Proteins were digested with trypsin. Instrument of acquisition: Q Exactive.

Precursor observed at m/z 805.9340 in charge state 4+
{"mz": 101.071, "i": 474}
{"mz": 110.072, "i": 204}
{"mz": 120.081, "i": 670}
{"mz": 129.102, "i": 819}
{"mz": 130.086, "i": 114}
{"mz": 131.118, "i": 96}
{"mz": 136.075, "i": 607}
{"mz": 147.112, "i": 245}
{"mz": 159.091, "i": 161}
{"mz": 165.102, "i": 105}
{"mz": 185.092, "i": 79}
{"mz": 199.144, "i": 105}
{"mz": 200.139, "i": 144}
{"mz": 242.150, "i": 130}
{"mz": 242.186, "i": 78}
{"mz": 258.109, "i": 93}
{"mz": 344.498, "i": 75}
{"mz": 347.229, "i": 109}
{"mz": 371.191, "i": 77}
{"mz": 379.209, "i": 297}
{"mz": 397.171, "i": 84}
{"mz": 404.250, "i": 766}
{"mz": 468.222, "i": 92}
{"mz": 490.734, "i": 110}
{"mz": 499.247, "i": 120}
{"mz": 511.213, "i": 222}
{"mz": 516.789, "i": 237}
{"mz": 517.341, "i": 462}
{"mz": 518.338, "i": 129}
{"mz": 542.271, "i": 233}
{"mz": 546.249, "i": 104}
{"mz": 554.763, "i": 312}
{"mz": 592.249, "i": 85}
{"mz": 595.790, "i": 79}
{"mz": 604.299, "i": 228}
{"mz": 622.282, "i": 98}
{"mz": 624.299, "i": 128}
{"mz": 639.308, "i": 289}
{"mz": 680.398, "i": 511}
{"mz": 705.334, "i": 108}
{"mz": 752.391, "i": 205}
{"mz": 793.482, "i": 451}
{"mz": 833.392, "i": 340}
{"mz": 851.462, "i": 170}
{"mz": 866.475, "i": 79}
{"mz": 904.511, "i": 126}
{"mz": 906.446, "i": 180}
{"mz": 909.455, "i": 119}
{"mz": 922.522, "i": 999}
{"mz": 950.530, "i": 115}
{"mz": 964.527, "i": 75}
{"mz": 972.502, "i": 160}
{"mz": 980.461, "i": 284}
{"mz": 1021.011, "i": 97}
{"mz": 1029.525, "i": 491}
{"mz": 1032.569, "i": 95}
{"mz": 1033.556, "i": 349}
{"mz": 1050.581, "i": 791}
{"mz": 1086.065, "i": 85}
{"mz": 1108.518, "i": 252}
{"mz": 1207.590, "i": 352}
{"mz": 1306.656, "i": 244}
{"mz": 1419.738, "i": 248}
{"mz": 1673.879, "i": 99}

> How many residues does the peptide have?
27 residues in total.

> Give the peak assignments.
y_1 = 147.112, y_3 = 347.229, y_4 = 404.250, y_6 = 680.398, y_7 = 793.482, y_8 = 922.522, y_9 = 1050.581, y_15 = 1673.879, b_2 = 242.150, b_3 = 379.209, b_4 = 542.271, b_5 = 705.334, b_6 = 833.392, b_7 = 980.461, b_7^2 = 490.734, b_8 = 1108.518, b_8^2 = 554.763, b_9 = 1207.590, b_9^2 = 604.299, b_10 = 1306.656, b_11 = 1419.738, b_16^2 = 972.502, b_17^2 = 1029.525, b_18^2 = 1086.065, y_1-H2O = 129.102, y_1-NH3 = 130.086, y_2-H2O = 242.186, y_8-H2O = 904.511, y_9-H2O = 1032.569, y_9-NH3 = 1033.556, y_9-H2O^2 = 516.789, b_8-NH3^2 = 546.249, b_9-NH3^2 = 595.790, b_17-NH3^2 = 1021.011, internal-PS = 185.092, internal-VV = 199.144, internal-QE = 258.109, internal-IQE = 371.191, internal-PSPD = 397.171, internal-PSPDN = 511.213, internal-QHYY = 592.249, internal-PSPDNI = 624.299, imm Q = 101.071, imm H = 110.072, imm F = 120.081, imm Y = 136.075

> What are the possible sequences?
LQHYYQFQVVIKPSPDNIQELYLGSLK
Match confidence: almost certain, 99%